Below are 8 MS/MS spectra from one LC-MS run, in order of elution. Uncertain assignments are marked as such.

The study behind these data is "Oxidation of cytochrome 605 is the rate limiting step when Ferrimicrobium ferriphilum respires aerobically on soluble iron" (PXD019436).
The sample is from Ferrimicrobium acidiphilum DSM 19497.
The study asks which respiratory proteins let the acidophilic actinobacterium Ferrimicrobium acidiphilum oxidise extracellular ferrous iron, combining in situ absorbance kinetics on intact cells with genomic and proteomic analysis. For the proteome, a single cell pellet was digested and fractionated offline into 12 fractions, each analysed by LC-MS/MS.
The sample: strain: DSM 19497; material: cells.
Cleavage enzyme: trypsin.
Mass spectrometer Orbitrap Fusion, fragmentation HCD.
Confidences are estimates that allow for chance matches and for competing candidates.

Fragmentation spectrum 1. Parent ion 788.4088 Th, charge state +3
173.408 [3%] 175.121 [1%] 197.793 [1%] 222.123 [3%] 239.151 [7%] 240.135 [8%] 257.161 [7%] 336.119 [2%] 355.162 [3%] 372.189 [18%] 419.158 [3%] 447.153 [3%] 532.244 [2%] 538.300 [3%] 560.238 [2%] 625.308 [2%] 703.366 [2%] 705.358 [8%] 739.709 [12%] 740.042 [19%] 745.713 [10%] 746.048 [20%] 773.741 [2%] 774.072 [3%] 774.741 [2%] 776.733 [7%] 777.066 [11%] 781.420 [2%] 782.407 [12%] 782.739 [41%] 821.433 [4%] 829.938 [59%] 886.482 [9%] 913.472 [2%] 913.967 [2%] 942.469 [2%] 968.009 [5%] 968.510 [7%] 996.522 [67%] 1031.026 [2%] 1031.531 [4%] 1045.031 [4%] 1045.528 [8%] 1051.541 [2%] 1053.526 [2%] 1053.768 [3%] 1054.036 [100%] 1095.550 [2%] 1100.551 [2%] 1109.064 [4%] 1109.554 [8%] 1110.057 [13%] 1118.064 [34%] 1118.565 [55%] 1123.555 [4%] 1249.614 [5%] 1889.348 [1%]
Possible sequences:
- KQN(+0.98)GYIPGVRPGQATQ(+0.98)QYLSR [long shot, 35%]
- KQN(+0.98)GYIPGVRPGQATQQ(+0.98)YLSR [long shot, 35%]
- KQN(+0.98)GYIPGVRPGQ(+0.98)ATQQYLSR [long shot, 30%]
The fragments leave the site open.
Organism: Ferrimicrobium acidiphilum | Neutral mass: 2362.205 Da
Interpreted peaks under the best match: 175.121 -> y1; 538.300 -> y4; 1095.550 -> y9; 1249.614 -> y11; 625.308 -> y11²⁺; 703.366 -> y12²⁺; 781.420 -> y14²⁺; 829.938 -> y15²⁺; 886.482 -> y16²⁺; 968.009 -> y17²⁺; 996.522 -> y18²⁺; 1054.036 -> y19²⁺; 1118.064 -> y20²⁺; 745.713 -> y20³⁺; 257.161 -> b2; 372.189 -> b3; 705.358 -> b6; 913.472 -> b17²⁺; 1051.541 -> b19²⁺; 821.433 -> y15-NH3²⁺; 1045.031 -> y19-H2O²⁺; 1045.528 -> y19-NH3²⁺; 1109.064 -> y20-H2O²⁺; 1109.554 -> y20-NH3²⁺; 239.151 -> b2-H2O; 240.135 -> b2-NH3; 355.162 -> b3-NH3; 782.407 -> precursor-H2O³⁺; 782.739 -> precursor-NH3³⁺; 336.119 -> int. N(+0.98)GY; 746.048 -> y20³⁺ 13C; 913.967 -> b17²⁺ 13C; 968.510 -> y17²⁺ 13C; 1110.057 -> y20-NH3²⁺ 13C; 1118.565 -> y20²⁺ 13C

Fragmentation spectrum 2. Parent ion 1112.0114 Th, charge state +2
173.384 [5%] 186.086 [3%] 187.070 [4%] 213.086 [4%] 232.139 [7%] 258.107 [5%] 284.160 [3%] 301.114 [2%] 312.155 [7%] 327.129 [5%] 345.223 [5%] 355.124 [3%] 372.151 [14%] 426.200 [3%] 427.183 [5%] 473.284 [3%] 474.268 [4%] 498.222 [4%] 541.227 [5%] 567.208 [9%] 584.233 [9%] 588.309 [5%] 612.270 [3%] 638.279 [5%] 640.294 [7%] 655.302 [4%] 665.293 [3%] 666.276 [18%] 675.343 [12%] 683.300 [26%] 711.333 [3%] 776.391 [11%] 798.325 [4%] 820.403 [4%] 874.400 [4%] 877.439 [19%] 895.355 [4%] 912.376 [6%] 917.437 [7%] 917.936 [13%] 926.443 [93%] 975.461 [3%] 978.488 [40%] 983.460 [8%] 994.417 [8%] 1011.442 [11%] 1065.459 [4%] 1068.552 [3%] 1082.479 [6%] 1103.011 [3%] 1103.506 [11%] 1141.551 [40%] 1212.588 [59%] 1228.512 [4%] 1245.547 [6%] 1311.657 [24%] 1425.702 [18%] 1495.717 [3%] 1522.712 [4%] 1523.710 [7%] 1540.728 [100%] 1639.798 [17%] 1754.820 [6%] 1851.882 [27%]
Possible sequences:
- ADANPDVN(+0.98)NVAYTTTSNQ(+0.98)LGR [toss-up, 60%]
- ADANPDVN(+0.98)NVAYTTTSN(+0.98)QLGR [toss-up, 40%]
The fragments leave the site open.
Organism: Ferrimicrobium acidiphilum | Neutral mass: 2222.008 Da
Interpreted peaks under the best match: 232.139 -> y2; 345.223 -> y3; 474.268 -> y4; 588.309 -> y5; 675.343 -> y6; 776.391 -> y7; 877.439 -> y8; 978.488 -> y9; 1141.551 -> y10; 1212.588 -> y11; 1311.657 -> y12; 1425.702 -> y13; 1540.728 -> y14; 1639.798 -> y15; 820.403 -> y15²⁺; 1754.820 -> y16; 1851.882 -> y17; 926.443 -> y17²⁺; 983.460 -> y18²⁺; 187.070 -> b2; 258.107 -> b3; 372.151 -> b4; 584.233 -> b6; 683.300 -> b7; 798.325 -> b8; 912.376 -> b9; 1011.442 -> b10; 1082.479 -> b11; 1245.547 -> b12; 1522.712 -> y14-H2O; 1523.710 -> y14-NH3; 917.437 -> y17-H2O²⁺; 917.936 -> y17-NH3²⁺; 355.124 -> b4-NH3; 567.208 -> b6-NH3; 665.293 -> b7-H2O; 666.276 -> b7-NH3; 895.355 -> b9-NH3; 994.417 -> b10-NH3; 1065.459 -> b11-NH3; 1228.512 -> b12-NH3; 655.302 -> a7; 1103.011 -> precursor-H2O²⁺; 1103.506 -> precursor-NH3²⁺; 186.086 -> int. AN; 213.086 -> int. PD; 301.114 -> int. DAN; 312.155 -> int. PDV; 327.129 -> int. NPD; 426.200 -> int. NPDV; 427.183 -> int. PDVN(+0.98); 541.227 -> int. PDVN(+0.98)N; 640.294 -> int. PDVN(+0.98)NV

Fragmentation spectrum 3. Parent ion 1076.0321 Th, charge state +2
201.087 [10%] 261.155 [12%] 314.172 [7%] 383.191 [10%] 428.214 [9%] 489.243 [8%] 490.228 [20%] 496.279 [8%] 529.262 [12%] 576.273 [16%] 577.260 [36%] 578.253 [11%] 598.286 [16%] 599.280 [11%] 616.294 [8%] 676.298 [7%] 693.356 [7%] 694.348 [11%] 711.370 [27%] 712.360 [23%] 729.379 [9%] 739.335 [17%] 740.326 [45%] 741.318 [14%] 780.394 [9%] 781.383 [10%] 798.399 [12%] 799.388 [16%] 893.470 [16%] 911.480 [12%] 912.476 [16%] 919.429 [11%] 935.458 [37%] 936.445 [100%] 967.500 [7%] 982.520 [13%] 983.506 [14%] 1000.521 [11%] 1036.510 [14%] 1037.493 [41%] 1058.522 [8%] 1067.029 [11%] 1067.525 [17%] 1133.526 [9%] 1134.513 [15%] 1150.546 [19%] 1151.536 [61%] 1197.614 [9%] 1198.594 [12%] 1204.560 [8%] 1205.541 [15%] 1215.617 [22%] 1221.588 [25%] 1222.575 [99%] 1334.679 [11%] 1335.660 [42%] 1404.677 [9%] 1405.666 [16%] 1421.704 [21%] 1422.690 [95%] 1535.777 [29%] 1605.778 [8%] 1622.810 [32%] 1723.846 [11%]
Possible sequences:
- AELNTSLSLANTPVYSNN(+0.98)NK [likely, 70%]
- AELNTSLSLANTPVYSN(+0.98)NNK [long shot, 20%]
- AELNTSLSLANTPVYSNNN(+0.98)K [long shot, 5%]
The fragments leave the site open.
Organism: Ferrimicrobium acidiphilum | Neutral mass: 2150.050 Da
Interpreted peaks under the best match: 261.155 -> y2; 490.228 -> y4; 577.260 -> y5; 740.326 -> y6; 936.445 -> y8; 1037.493 -> y9; 1151.536 -> y10; 576.273 -> y10²⁺; 1222.575 -> y11; 1335.660 -> y12; 1422.690 -> y13; 1535.777 -> y14; 1622.810 -> y15; 1723.846 -> y16; 201.087 -> b2; 314.172 -> b3; 428.214 -> b4; 529.262 -> b5; 616.294 -> b6; 729.379 -> b7; 1215.617 -> b12; 919.429 -> y8-NH3; 1133.526 -> y10-H2O; 1134.513 -> y10-NH3; 1204.560 -> y11-H2O; 1205.541 -> y11-NH3; 1404.677 -> y13-H2O; 1405.666 -> y13-NH3; 1605.778 -> y15-NH3; 598.286 -> b6-H2O; 711.370 -> b7-H2O; 712.360 -> b7-NH3; 798.399 -> b8-H2O; 799.388 -> b8-NH3; 911.480 -> b9-H2O; 912.476 -> b9-NH3; 982.520 -> b10-H2O; 983.506 -> b10-NH3; 1197.614 -> b12-H2O; 1198.594 -> b12-NH3; 1067.029 -> precursor-H2O²⁺; 1067.525 -> precursor-NH3²⁺; 676.298 -> int. PVYSNN(+0.98)

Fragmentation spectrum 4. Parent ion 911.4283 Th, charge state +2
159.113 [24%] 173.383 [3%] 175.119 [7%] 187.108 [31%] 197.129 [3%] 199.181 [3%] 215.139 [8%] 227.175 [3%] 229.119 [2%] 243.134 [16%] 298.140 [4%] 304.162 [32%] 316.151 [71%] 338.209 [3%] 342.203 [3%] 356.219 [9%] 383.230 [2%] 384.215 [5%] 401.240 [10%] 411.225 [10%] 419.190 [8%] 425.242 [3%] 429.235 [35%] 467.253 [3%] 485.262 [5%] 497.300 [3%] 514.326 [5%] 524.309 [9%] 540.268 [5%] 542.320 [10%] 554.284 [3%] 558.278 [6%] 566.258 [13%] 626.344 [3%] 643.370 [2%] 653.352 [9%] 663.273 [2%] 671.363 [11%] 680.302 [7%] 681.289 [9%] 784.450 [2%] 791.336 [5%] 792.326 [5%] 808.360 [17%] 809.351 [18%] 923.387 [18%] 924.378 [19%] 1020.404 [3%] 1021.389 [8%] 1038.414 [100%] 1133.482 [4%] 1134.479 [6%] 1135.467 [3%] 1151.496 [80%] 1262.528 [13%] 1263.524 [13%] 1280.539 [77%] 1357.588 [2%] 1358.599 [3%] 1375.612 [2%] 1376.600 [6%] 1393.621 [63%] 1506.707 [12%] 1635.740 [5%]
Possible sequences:
- SVEILELNDQ(+0.98)NFDER [toss-up, 40%]
- SVEILELN(+0.98)DQNFDER [toss-up, 40%]
- SVEILELNDQN(+0.98)FDER [long shot, 15%]
The fragments leave the site open.
Organism: Ferrimicrobium acidiphilum | Neutral mass: 1820.842 Da
Interpreted peaks under the best match: 175.119 -> y1; 304.162 -> y2; 419.190 -> y3; 566.258 -> y4; 680.302 -> y5; 809.351 -> y6; 924.378 -> y7; 1038.414 -> y8; 1151.496 -> y9; 1280.539 -> y10; 1393.621 -> y11; 1506.707 -> y12; 1635.740 -> y13; 187.108 -> b2; 316.151 -> b3; 429.235 -> b4; 542.320 -> b5; 671.363 -> b6; 784.450 -> b7; 663.273 -> y5-NH3; 791.336 -> y6-H2O; 1020.404 -> y8-H2O; 1021.389 -> y8-NH3; 1133.482 -> y9-H2O; 1134.479 -> y9-NH3; 1262.528 -> y10-H2O; 1263.524 -> y10-NH3; 1375.612 -> y11-H2O; 1376.600 -> y11-NH3; 298.140 -> b3-H2O; 411.225 -> b4-H2O; 524.309 -> b5-H2O; 653.352 -> b6-H2O; 159.113 -> a2; 401.240 -> a4; 514.326 -> a5; 643.370 -> a6; 199.181 -> int. IL-CO; 215.139 -> int. EI-CO; 227.175 -> int. IL; 229.119 -> int. VE; 243.134 -> int. EI; 338.209 -> int. EIL-H2O; 342.203 -> int. VEI; 356.219 -> int. EIL; 485.262 -> int. EILE

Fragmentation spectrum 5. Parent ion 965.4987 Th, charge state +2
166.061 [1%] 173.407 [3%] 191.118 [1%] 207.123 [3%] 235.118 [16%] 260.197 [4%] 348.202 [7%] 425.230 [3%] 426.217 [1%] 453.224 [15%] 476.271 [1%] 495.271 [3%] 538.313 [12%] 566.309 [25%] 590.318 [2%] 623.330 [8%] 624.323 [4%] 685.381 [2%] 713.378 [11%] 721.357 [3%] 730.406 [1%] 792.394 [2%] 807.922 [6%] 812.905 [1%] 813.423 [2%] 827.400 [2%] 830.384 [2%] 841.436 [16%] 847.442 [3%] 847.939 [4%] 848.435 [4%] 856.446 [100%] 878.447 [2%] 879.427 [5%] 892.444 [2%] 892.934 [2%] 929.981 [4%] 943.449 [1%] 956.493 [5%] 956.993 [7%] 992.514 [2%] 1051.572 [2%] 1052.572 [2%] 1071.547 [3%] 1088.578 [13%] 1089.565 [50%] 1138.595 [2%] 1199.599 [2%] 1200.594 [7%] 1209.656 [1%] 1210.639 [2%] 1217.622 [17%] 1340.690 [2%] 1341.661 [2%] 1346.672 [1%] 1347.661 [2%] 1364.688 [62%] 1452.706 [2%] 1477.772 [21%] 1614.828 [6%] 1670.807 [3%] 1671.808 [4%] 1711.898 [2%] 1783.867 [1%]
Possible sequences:
- AFPHIFQPLSAMNSQ(+0.98)IK [very likely, 95%]
Organism: Ferrimicrobium acidiphilum | Neutral mass: 1928.983 Da
Interpreted peaks: 260.197 -> y2; 476.271 -> y4; 590.318 -> y5; 721.357 -> y6; 792.394 -> y7; 879.427 -> y8; 992.514 -> y9; 1089.565 -> y10; 1217.622 -> y11; 1364.688 -> y12; 1477.772 -> y13; 1614.828 -> y14; 807.922 -> y14²⁺; 1711.898 -> y15; 856.446 -> y15²⁺; 929.981 -> y16²⁺; 453.224 -> b4; 566.309 -> b5; 713.378 -> b6; 841.436 -> b7; 1051.572 -> b9; 1138.595 -> b10; 1209.656 -> b11; 1340.690 -> b12; 1670.807 -> b15; 1783.867 -> b16; 892.444 -> b16²⁺; 1071.547 -> y10-H2O; 1199.599 -> y11-H2O; 1200.594 -> y11-NH3; 1346.672 -> y12-H2O; 1347.661 -> y12-NH3; 847.442 -> y15-H2O²⁺; 847.939 -> y15-NH3²⁺; 827.400 -> b15-NH3²⁺; 191.118 -> a2; 425.230 -> a4; 538.313 -> a5; 685.381 -> a6; 956.493 -> precursor-H2O²⁺; 956.993 -> precursor-NH3²⁺; 207.123 -> int. PH-CO; 235.118 -> int. PH; 348.202 -> int. PHI; 495.271 -> int. FPHI; 623.330 -> int. PHIFQ; 848.435 -> y15-NH3²⁺ 13C; 1052.572 -> b9 13C; 1671.808 -> b15 13C

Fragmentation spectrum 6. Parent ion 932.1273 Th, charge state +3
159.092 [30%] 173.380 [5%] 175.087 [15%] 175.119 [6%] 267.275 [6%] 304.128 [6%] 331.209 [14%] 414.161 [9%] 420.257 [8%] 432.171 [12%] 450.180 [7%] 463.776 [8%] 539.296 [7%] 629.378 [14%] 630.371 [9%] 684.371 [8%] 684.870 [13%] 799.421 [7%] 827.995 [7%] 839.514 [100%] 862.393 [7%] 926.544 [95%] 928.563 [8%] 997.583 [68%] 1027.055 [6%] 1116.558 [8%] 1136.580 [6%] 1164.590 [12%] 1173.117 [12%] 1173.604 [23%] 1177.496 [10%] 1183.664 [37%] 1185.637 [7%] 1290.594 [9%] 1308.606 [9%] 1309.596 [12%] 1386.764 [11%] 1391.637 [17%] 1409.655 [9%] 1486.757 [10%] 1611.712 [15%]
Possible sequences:
- SSSTSPSGSATSGTITW(+15.99)WASPIAQVGVR [toss-up, 40%]
- another sequence or form [toss-up, 60%]
Neutral mass: 2793.360 Da
Interpreted peaks: 175.119 -> y1; 331.209 -> y3; 629.378 -> y6; 839.514 -> y8; 420.257 -> y8²⁺; 926.544 -> y9; 463.776 -> y9²⁺; 997.583 -> y10; 1183.664 -> y11; 1486.757 -> y13; 1173.117 -> y23²⁺; 450.180 -> b5; 1308.606 -> b15; 1409.655 -> b16; 1611.712 -> b17; 684.371 -> y12-H2O²⁺; 684.870 -> y12-NH3²⁺; 1164.590 -> y23-NH3²⁺; 432.171 -> b5-H2O; 1177.496 -> b14-H2O; 1290.594 -> b15-H2O; 1391.637 -> b16-H2O; 304.128 -> int. TW(+15.99); 159.092 -> imm. W

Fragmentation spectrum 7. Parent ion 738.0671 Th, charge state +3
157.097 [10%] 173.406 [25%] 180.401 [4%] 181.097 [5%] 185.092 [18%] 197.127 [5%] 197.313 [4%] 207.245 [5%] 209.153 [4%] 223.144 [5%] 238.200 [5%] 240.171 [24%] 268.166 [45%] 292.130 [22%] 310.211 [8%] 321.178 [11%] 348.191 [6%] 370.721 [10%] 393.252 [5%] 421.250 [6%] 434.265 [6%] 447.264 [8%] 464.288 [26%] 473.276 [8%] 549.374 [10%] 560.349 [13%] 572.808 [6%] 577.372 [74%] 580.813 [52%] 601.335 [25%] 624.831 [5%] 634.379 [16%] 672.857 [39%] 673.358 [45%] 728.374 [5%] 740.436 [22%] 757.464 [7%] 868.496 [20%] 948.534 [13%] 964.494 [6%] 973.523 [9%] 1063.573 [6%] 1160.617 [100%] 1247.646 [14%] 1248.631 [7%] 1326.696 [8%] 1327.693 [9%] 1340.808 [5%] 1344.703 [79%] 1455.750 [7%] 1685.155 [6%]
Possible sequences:
- (+26.02)-QLPVIYQPSPDNSISLISSK [very likely, 85%]
- another sequence or form [long shot, 15%]
Organism: Ferrimicrobium acidiphilum | Neutral mass: 2211.179 Da
Interpreted peaks: 321.178 -> y3; 434.265 -> y4; 634.379 -> y6; 948.534 -> y9; 1063.573 -> y10; 1160.617 -> y11; 580.813 -> y11²⁺; 1247.646 -> y12; 1344.703 -> y13; 672.857 -> y13²⁺; 268.166 -> b2; 464.288 -> b4; 577.372 -> b5; 740.436 -> b6; 868.496 -> b7; 1326.696 -> y13-H2O; 728.374 -> y14-NH3²⁺; 348.191 -> b3-NH3; 447.264 -> b4-NH3; 560.349 -> b5-NH3; 240.171 -> a2; 549.374 -> a5; 157.097 -> int. PS-CO; 185.092 -> int. PS; 197.127 -> int. PV; 292.130 -> int. YQ; 310.211 -> int. LPV; 473.276 -> int. PVIY; 601.335 -> int. PVIYQ; 673.358 -> y13²⁺ 13C; 1327.693 -> y13-H2O 13C

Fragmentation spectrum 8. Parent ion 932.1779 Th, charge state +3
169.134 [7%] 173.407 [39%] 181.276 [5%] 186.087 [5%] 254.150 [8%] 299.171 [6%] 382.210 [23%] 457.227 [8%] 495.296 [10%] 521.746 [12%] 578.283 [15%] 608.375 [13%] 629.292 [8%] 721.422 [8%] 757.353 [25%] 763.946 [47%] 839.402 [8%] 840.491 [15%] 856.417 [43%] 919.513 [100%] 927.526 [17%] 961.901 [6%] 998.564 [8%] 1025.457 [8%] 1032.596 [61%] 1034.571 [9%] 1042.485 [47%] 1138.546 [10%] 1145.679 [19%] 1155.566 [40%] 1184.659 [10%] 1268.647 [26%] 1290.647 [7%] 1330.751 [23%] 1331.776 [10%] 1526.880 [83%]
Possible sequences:
- (+57.02)-INSEGAQVGELLPVGQILPTSTSVSLK [long shot, 25%]
- another sequence or form [likely, 75%]
Neutral mass: 2793.512 Da
Interpreted peaks: 919.513 -> y9; 1032.596 -> y10; 1145.679 -> y11; 1330.751 -> y13; 1526.880 -> y15; 763.946 -> y15²⁺; 629.292 -> b6; 757.353 -> b7; 856.417 -> b8; 1042.485 -> b10; 1155.566 -> b11; 1268.647 -> b12; 1025.457 -> b10-NH3; 1138.546 -> b11-NH3; 186.087 -> int. GQ; 254.150 -> int. PVG; 299.171 -> int. AQV; 382.210 -> int. PVGQ; 495.296 -> int. PVGQI; 608.375 -> int. PVGQIL